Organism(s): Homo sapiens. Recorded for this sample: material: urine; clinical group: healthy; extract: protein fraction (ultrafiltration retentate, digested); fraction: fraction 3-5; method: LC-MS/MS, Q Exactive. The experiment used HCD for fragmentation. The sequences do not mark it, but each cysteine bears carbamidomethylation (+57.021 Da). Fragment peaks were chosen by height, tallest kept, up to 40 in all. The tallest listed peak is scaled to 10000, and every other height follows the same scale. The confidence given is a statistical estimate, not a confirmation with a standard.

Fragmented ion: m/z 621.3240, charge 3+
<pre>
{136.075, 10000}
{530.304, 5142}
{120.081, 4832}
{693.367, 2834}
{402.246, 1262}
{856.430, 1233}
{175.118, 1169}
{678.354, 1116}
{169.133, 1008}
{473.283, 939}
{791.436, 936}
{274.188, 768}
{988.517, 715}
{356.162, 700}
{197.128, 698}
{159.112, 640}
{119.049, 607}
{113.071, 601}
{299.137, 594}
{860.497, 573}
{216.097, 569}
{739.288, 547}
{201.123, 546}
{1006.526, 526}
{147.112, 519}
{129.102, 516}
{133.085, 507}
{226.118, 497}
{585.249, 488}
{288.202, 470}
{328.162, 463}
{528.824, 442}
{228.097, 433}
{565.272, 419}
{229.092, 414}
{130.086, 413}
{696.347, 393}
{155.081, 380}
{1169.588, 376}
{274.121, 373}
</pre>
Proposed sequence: [+43.0058]-PSLSHLLSQYYGAGVAR
Estimated probability: 99%
Close rivals: none in contention
Modified residues: carbamylation on the N-terminus | Molecular formula: C83H128N24O25 | Calculated mass: 1860.9482 Da | Error: +1.0 ppm | Explained intensity: 63% | Bonds covered: 10 of 16 | Observed mass: 1860.950 Da | Stretches of unproven order: P1-S2, L3-H5, S8-Q9, G14-A16
Fragment annotation: imm(Y) (136.075); y6 (530.304); y7 (693.367); y4 (402.246); y8 (856.430); y1 (175.118); b6 (678.354); y5 (473.283); b7 (791.436); b9-H2O (988.517); a1 (113.071); int. SQ (216.097); int. SL (201.123); b9 (1006.526); b2 (228.097); b5 (565.272); b10 (1169.588)